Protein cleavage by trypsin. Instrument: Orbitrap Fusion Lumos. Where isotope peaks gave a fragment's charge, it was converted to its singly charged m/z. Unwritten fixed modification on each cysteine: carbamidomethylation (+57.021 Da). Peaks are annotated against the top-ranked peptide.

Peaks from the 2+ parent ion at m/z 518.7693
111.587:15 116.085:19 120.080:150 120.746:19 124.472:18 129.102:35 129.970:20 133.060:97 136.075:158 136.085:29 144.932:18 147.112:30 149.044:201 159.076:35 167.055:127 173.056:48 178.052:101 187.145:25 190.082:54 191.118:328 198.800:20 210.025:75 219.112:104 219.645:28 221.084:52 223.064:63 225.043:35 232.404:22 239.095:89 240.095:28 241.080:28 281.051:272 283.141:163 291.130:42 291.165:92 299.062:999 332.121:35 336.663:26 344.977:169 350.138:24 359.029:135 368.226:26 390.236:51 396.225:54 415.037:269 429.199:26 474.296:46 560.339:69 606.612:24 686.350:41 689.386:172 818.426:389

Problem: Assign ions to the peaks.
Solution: y1 147.112 | y3 291.165 | y4 390.236 | y6 560.339 | y7 689.386 | y8 818.426 | b2 219.112 | y1-H2O 129.102 | a2 191.118 | internal EEGL 429.199 | F immonium 120.080

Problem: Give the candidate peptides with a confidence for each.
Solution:
- AFEEGLVGSK - 0.99

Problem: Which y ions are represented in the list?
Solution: y1, y3, y4, y6, y7 and y8.